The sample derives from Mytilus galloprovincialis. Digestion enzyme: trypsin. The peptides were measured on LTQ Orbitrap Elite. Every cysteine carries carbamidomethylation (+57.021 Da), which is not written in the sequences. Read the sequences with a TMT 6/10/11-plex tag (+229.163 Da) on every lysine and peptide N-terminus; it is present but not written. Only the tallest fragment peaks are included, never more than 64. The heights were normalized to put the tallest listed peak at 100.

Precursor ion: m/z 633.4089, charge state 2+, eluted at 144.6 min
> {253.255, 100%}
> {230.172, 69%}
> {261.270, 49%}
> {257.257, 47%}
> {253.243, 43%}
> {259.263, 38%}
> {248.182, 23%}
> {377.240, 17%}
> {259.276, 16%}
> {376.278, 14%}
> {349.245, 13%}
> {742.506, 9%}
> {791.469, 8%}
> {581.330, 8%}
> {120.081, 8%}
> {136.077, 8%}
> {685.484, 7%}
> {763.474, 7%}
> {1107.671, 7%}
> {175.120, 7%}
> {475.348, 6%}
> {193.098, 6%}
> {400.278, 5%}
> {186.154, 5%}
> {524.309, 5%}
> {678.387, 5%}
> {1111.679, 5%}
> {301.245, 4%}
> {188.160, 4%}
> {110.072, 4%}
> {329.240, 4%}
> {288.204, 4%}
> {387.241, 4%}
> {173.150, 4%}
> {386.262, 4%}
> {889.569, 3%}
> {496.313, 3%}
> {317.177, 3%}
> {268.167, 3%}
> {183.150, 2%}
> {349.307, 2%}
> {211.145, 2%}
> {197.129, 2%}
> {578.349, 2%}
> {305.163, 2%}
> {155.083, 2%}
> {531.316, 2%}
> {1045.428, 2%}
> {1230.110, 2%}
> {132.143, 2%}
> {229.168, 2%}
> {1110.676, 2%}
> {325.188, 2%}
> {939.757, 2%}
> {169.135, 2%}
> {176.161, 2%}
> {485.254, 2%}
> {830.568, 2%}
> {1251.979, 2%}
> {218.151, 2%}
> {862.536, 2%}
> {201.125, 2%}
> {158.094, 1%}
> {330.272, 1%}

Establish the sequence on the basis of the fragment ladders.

For precursor m/z 633.4089 and charge 2+: neutral mass 1264.803 Da.

y series | from C-terminus | start H2O + H+ (19.018):
y1 376.278: +357.260 = K(+229.16)
y2 475.348: +99.070 = V
y4 685.484: +210.136 = a gap that may be L/I + P (this step gives no order)
y5 742.506: +57.022 = G
y6 889.569: +147.063 = F
The gap from the last y ion to the whole peptide (MH+) is 376.24, which corresponds to F with the terminal +229.16

b series, N-terminal residue first, counted from a proton (1.007):
b1 377.240: +376.233 = F with the terminal +229.16
b2 524.309: +147.069 = F
b3 581.330: +57.021 = G
b4 678.387: +97.057 = P
b5 791.469: +113.082 = L/I
End of the b ladder to MH+ - H2O: 456.33 = a gap that may be K(+229.16) + V (this step gives no order)

Peptide matched to the spectrum: FFGPLVK, computed mass 1264.795 Da. Caveat: nothing in these steps tells L from I.

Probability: 0.98
Ions assigned:
120.081: immonium F
230.172: intact tag
349.245: a(1)
376.278: y(1)
377.240: b(1)
475.348: y(2)
496.313: a(2)
524.309: b(2)
581.330: b(3)
678.387: b(4)
685.484: y(4)
742.506: y(5)
763.474: a(5)
791.469: b(5)
889.569: y(6)